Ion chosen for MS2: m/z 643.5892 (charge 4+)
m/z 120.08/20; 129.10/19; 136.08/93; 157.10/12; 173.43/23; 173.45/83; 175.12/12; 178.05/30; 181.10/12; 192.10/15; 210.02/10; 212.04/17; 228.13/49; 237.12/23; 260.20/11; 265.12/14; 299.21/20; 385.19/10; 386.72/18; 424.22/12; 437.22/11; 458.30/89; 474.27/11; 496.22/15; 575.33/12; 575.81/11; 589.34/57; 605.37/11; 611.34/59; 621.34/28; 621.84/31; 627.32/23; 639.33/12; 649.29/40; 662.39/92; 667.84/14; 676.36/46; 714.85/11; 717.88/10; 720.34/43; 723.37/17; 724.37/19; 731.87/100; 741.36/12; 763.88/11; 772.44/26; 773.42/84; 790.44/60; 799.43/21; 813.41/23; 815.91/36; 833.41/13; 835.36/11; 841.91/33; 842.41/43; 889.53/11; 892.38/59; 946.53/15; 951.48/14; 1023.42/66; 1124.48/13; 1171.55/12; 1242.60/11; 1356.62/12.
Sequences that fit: {"VGAVNADKHQSLGGQYGVQGFPTIK": "99%"}
Modifications: none; Theoretical neutral mass: 2570.3241 Da; Intensity explained: 52%; Cleavages seen: 14 of 24; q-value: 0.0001; Source protein: Protein disulfide-isomerase A6 (Pdia6, Q922R8); Location: 78-102; Taxon: Mus musculus; Order taken from the database: V1-G2, V4-D7, K8-L12, P22-T23, I24-K25
Assignments: 731.87 (b15++) | 136.08 (Imm-Y) | 662.39 (y6+) | 458.30 (y4+) | 773.42 (y7-NH3+) | 790.44 (y7+) | 228.13 (b3+) | 676.36 (y13++) | 842.41 (b17++ M+1) | 841.91 (b17++) | 772.44 (y7-H2O+) | 813.41 (b16++) | 627.32 (b7+) | 120.08 (Imm-F) | 724.37 (y14-NH3++) | 129.10 (a2+) | 386.72 (y7-H2O++) | 723.37 (b15-NH3++) | 946.53 (y9+) | 667.84 (b14++) | 833.41 (b17-NH3++) | 157.10 (b2+) | 639.33 (b13++) | 424.22 (b5-NH3+) | 889.53 (y8+) | 260.20 (y2+) | 605.37 (y5+)
Probable co-eluting peptide: YTMGDAPDFDR, charge 2, m/z 644.27; its peaks: 175.12 (y1+) | 265.12 (b2+) | 437.22 (y3+) | 649.29 (y5+) | 720.34 (y6+) | 835.36 (y7+) | 892.38 (y8+) | 1023.42 (y9+)

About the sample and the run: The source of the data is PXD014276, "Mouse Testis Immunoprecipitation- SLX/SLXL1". The sample was taken from Mus musculus. Digestion of the proteins employed trypsin. Fragmentation was carried out by HCD.